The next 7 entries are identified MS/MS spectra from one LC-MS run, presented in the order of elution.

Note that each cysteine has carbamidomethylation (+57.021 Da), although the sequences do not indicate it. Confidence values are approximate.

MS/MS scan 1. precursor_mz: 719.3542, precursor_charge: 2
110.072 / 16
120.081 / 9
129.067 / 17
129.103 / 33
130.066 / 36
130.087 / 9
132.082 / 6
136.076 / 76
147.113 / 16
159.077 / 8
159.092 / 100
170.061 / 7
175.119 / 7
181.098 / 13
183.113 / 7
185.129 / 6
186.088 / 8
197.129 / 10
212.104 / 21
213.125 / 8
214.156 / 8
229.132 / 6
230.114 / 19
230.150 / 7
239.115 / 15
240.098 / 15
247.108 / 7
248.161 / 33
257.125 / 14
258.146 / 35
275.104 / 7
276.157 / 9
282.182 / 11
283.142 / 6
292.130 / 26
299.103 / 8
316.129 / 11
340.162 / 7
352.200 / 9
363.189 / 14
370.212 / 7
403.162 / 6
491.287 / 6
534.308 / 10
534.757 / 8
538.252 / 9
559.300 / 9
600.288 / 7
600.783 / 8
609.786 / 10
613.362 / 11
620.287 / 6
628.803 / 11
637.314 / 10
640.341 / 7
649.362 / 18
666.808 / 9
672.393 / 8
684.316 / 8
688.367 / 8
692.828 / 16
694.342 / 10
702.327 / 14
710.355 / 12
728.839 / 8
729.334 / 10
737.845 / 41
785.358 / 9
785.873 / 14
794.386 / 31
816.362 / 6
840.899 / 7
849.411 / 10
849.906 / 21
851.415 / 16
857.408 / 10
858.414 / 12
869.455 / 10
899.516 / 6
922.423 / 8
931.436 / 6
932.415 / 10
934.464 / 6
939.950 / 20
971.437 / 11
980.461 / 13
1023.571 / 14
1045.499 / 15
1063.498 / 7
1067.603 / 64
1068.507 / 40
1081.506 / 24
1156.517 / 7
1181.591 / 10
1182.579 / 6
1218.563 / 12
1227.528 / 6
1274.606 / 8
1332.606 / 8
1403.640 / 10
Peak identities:
- y1 +K, 147.113
- y2 +E, 276.157
- y4 +FD, 538.252
- y5 +V, 637.314
- y6 +G, 694.342
- y7 +Y, 857.408
- y8 +N, 971.437
- y9 +P, 1068.507
- y9^2+, 534.757
- y10 +L, 1181.591
- b2 +QQ, 257.125
- b3 +L, 370.212
- y1-H2O, 129.103
- y1-NH3, 130.087
- y2-H2O, 258.146
- y5-NH3, 620.287
- b2-H2O, 239.115
- b2-NH3, 240.098
- b3-H2O, 352.200
- a2, 229.132
- p-H2O^2+, 710.355
- immonium F, 120.081
- immonium Y, 136.076
Putative peptide: QQLPNYGVFDEK 0.99
Mass error: +0.2 ppm
Order not fixed by the main ion series: F9-D10

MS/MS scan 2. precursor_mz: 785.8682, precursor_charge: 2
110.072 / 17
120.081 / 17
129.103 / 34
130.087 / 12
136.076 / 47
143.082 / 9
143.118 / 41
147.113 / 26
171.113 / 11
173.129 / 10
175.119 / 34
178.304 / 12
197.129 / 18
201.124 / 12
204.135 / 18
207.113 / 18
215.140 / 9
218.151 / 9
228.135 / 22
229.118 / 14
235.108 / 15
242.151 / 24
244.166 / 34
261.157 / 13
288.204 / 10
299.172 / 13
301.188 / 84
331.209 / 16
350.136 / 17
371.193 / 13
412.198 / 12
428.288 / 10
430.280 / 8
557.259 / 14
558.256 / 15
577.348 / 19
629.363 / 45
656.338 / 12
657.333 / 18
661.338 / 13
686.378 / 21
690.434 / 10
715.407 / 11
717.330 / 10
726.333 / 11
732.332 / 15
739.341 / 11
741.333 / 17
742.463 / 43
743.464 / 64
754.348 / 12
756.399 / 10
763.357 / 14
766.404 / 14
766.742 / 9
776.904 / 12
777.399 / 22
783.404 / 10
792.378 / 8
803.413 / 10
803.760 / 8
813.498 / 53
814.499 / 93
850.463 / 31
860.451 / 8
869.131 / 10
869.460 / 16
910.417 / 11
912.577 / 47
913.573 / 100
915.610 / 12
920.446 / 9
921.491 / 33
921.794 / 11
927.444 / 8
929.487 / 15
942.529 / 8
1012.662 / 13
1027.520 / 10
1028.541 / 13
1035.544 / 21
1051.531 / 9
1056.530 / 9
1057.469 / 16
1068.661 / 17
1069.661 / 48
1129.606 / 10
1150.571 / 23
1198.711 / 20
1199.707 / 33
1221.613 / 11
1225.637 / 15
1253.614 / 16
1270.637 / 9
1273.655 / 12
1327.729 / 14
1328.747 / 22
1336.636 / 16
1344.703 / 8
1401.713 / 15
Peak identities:
- y1 +R, 175.119
- y3 +GV, 331.209
- y4 +V, 430.280
- y5 +F, 577.348
- y6 +I, 690.434
- y7 +C, 850.463
- y9 +NA, 1035.544
- y10 +D, 1150.571
- y11 +A, 1221.613
- y12 +D, 1336.636
- b2 +YA, 235.108
- b3 +D, 350.136
- a2, 207.113
- immonium F, 120.081
- immonium Y, 136.076
Putative peptide: YADADNACIFVGVR 0.99
Mass error: -1.7 ppm
Order not fixed by the main ion series: Y1-A2, N6-A7, G12-V13

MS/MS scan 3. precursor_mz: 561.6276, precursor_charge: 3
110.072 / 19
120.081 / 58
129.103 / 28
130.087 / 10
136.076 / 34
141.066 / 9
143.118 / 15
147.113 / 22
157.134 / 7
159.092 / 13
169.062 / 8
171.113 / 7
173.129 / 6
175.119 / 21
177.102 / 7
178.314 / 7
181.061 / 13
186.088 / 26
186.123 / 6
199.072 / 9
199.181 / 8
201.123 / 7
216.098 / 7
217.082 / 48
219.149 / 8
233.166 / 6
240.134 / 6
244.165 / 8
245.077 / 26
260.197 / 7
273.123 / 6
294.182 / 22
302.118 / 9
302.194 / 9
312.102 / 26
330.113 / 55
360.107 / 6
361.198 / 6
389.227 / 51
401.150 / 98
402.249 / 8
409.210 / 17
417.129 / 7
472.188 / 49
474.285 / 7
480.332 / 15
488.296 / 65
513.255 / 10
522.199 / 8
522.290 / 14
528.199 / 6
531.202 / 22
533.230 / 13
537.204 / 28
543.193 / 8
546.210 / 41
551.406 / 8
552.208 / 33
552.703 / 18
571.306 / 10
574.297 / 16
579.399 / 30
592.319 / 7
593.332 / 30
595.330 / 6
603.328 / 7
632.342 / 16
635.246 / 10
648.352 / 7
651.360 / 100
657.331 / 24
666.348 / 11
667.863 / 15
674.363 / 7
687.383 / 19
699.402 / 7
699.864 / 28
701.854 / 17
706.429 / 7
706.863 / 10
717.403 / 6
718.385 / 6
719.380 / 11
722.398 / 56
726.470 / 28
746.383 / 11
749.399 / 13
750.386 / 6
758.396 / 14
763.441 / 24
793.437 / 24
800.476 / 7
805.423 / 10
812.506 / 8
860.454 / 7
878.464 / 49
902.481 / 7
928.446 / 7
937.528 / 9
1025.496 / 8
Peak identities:
- y1 +R, 175.119
- y4 +VAG, 402.249
- y6 +GD, 574.297
- y7 +I, 687.383
- y9 +HI, 937.528
- y11^2+ +VM(ox), 592.319
- y13^2+ +SQ, 699.864
- y14^2+ +V, 749.399
- b2 +AN, 186.088
- y13-CH4SO^2+, 667.863
- y14-CH4SO^2+, 717.403
- b2-NH3, 169.062
- immonium H, 110.072
Putative peptide: ANVSQVM(ox)HIIGDVAGR 0.90
Mass error: +2.4 ppm
Order not fixed by the main ion series: A1-N2, S4-Q5, V6-M7, H8-I9, G11-D12, V13-G15

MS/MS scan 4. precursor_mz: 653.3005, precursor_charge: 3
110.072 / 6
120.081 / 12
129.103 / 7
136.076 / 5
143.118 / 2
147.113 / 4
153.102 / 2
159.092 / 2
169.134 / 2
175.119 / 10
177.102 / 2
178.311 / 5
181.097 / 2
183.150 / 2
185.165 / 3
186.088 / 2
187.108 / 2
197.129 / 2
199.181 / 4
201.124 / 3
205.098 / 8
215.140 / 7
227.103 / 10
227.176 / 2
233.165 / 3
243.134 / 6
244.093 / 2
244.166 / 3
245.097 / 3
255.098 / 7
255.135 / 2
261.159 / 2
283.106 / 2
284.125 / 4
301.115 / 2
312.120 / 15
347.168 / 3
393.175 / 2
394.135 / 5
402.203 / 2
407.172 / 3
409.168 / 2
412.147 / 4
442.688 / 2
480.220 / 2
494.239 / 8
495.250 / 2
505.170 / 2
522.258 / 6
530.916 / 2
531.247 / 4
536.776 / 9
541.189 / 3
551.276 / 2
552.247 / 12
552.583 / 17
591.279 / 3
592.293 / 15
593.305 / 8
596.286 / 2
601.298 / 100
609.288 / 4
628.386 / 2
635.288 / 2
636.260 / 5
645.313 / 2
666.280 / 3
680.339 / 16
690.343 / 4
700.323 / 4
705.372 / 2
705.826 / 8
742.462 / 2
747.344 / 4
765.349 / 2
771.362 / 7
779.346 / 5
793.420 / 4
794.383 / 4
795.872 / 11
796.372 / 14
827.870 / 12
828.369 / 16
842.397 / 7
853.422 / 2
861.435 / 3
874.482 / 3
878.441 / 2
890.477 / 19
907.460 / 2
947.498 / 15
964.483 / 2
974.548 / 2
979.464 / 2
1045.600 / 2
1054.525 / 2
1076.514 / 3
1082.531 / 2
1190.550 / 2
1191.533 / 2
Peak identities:
- y1 +R, 175.119
- y5, 700.323
- y6 +A, 771.362
- y7 +A, 842.397
- y8 +H, 979.464
- y9 +P, 1076.514
- y11 +GG, 1190.550
- y13^2+ +GY, 705.826
- y14^2+ +M(ox), 779.346
- y15^2+ +P, 827.870
- y15^3+, 552.247
- b2 +FG, 205.098
- y14-CH4SO^2+, 747.344
- y15-CH4SO^2+, 795.872
- a2, 177.102
- immonium H, 110.072
- immonium F, 120.081
- immonium Y, 136.076
- y15^3+ isotope, 552.583
- y15-CH4SO^2+ isotope, 796.372
- y15^2+ isotope, 828.369
Putative peptide: FGVPM(ox)GYGGPHAAFFACR 0.99
Mass error: +1.7 ppm
Order not fixed by the main ion series: F1-G2, G6-Y7, F14-C17

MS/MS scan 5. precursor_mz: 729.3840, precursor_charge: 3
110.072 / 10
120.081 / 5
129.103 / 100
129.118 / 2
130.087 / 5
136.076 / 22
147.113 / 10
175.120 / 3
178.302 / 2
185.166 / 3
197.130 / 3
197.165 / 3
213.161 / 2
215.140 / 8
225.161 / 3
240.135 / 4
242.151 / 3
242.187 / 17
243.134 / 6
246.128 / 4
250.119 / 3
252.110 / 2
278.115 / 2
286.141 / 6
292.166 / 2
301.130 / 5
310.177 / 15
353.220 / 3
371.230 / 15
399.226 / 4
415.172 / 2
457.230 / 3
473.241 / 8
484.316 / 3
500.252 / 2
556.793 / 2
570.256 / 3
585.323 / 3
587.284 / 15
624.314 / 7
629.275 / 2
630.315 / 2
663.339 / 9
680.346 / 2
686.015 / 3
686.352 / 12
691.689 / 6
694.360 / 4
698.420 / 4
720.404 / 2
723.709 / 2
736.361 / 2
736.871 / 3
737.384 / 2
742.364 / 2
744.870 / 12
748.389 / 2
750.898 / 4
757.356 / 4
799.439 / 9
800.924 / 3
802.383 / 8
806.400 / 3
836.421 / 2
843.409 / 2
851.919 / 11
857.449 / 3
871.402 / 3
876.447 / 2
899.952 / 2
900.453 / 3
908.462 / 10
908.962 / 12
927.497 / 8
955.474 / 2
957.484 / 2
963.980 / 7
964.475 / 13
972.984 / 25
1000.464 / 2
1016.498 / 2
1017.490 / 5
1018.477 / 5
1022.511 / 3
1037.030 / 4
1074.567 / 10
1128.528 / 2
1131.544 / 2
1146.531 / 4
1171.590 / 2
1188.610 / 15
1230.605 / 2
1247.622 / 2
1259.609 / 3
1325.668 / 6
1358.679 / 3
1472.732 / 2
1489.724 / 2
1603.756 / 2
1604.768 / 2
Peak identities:
- y1 +K, 147.113
- y2 +Y, 310.177
- y3 +Y, 473.241
- y4 +N, 587.284
- y5 +V, 686.352
- y6 +L, 799.439
- y7 +Q, 927.497
- y8 +F, 1074.567
- y9 +N, 1188.610
- y10 +H, 1325.668
- y10^2+, 663.339
- y11^2+ +Y, 744.870
- y12 +D, 1603.756
- y12^2+, 802.383
- y13^2+ +V, 851.919
- y14^2+ +I, 908.462
- y15^2+ +E, 972.984
- y16^2+ +K, 1037.030
- y16^3+, 691.689
- b2 +LK, 242.187
- b3 +E, 371.230
- b4 +I, 484.316
- b9^2+, 556.793
- b11^2+ +FQ, 694.360
- b12^2+ +L, 750.898
- b14^2+ +VN, 857.449
- y1-H2O, 129.103
- y1-NH3, 130.087
- y2-H2O, 292.166
- y4-NH3, 570.256
- y9-NH3, 1171.590
- y11-NH3^2+, 736.361
- y13-NH3^2+, 843.409
- y14-NH3^2+, 899.952
- y15-H2O^2+, 963.980
- y15-NH3^2+, 964.475
- b2-NH3, 225.161
- b3-H2O, 353.220
- p-NH3^3+, 723.709
- internal IV-CO, 185.166
- internal IV, 213.161
- internal EI-CO, 215.140
- internal QL, 242.151
- internal EI, 243.134
- internal NY-CO, 250.119
- internal HN, 252.110
- internal NY, 278.115
- internal YH, 301.130
- internal YHN, 415.172
- internal EIVD, 457.230
- immonium H, 110.072
- immonium F, 120.081
- immonium Y, 136.076
- y14-NH3^2+ isotope, 900.453
- y14^2+ isotope, 908.962
- y12 isotope, 1604.768
Putative peptide: LKEIVDYHNFQLVNYYK 0.99
Mass error: +4.3 ppm
Order not fixed by the main ion series: none

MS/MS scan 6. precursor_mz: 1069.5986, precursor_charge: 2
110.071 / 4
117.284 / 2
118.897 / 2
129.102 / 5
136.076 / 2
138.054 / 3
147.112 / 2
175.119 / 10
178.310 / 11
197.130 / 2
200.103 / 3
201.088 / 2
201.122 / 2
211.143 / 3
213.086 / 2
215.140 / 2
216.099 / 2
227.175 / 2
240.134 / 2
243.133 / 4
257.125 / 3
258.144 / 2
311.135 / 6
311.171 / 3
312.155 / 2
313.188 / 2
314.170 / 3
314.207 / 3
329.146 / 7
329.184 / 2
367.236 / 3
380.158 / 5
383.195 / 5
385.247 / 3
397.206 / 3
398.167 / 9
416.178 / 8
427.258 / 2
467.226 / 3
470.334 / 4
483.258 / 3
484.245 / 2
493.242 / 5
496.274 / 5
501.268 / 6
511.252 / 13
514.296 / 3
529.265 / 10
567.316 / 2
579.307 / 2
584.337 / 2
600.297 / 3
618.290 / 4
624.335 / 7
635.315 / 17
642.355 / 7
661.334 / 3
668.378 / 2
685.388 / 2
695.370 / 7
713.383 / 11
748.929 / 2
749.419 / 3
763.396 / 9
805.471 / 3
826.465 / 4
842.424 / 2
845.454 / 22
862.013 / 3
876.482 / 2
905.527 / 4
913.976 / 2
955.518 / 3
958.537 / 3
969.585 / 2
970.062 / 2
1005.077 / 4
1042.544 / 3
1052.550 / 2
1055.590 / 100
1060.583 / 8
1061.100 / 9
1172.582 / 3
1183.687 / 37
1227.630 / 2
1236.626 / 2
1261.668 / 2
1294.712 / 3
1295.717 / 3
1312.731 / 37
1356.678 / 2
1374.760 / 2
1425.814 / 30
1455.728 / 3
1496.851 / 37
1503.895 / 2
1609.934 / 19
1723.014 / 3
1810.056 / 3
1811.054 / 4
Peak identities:
- y1 +R, 175.119
- y3 +YE, 467.226
- y5 +PA, 635.315
- y7 +PL, 845.454
- y8 +L, 958.537
- y9 +P, 1055.590
- y10 +K, 1183.687
- y11 +E, 1312.731
- y12 +L, 1425.814
- y13 +A, 1496.851
- y13^2+, 748.929
- y14 +L, 1609.934
- y14^2+, 805.471
- y15 +L, 1723.014
- y15^2+, 862.013
- y16 +S, 1810.056
- y16^2+, 905.527
- y18^2+ +AQ, 1005.077
- b2 +EA, 201.088
- b3 +Q, 329.146
- b4 +S, 416.178
- b5 +L, 529.265
- b7 +LA, 713.383
- b8 +L, 826.465
- b9 +E, 955.518
- y5-NH3, 618.290
- y11-H2O, 1294.712
- b3-H2O, 311.135
- b4-H2O, 398.167
- b5-H2O, 511.252
- b6-H2O, 624.335
- b7-H2O, 695.370
- a5, 501.268
- a7, 685.388
- p-H2O^2+, 1060.583
- internal AQ, 200.103
- internal SL, 201.122
- internal PL, 211.143
- internal LE-CO, 215.140
- internal QS, 216.099
- internal LL, 227.175
- internal EK-H2O, 240.134
- internal LE, 243.133
- internal EK, 258.144
- internal QSL-H2O, 311.171
- internal ALE, 314.170
- internal SLL, 314.207
- internal QSL, 329.184
- internal SLLA, 385.247
- internal LALE, 427.258
- immonium Y, 136.076
- y11-H2O isotope, 1295.717
- y16 isotope, 1811.054
Putative peptide: EAQSLLALEKPLPLPAYER 0.99
Mass error: +2.0 ppm
Order not fixed by the main ion series: P13-L14, P15-A16, Y17-E18

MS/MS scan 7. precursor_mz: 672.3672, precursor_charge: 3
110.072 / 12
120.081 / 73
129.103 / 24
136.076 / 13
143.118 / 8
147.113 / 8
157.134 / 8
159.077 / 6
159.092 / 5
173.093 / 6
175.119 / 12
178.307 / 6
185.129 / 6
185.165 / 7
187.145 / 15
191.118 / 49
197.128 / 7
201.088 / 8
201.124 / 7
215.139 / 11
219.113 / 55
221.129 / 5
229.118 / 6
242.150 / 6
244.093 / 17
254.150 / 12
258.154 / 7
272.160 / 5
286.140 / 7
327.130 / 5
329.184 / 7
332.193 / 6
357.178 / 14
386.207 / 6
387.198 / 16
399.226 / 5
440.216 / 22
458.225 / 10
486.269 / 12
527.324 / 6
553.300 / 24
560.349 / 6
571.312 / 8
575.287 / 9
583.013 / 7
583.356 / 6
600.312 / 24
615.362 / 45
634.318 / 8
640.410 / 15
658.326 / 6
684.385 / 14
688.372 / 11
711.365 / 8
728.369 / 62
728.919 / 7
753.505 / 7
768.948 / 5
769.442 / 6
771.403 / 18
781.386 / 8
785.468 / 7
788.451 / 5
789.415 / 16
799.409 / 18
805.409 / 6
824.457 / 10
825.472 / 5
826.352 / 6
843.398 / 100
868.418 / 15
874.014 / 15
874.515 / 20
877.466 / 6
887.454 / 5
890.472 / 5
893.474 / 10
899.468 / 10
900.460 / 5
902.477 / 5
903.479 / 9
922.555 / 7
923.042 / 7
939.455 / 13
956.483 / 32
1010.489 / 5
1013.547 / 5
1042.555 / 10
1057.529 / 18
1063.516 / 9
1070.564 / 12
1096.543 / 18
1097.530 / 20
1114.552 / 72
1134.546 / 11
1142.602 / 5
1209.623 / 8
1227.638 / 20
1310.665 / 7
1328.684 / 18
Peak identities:
- y1 +K, 147.113
- y5, 560.349
- y7 +EV, 788.451
- y8 +D, 903.479
- y9 +C, 1063.516
- y10 +A, 1134.546
- y16^2+, 887.454
- b5, 527.324
- b6 +I, 640.410
- b11, 1227.638
- b13^2+ +EV, 728.369
- y1-H2O, 129.103
- y5-NH3^2+, 272.160
- b11-H2O, 1209.623
Putative peptide: KIADVIIQACDEVLDKGK 0.90
Mass error: +1.4 ppm
Order not fixed by the main ion series: K1-I2, A3-V5, I7-Q8, E12-V13, L14-G17

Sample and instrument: Digestion was done with trypsin. The measurements used Orbitrap Fusion Lumos as the mass spectrometer and HCD for fragmentation.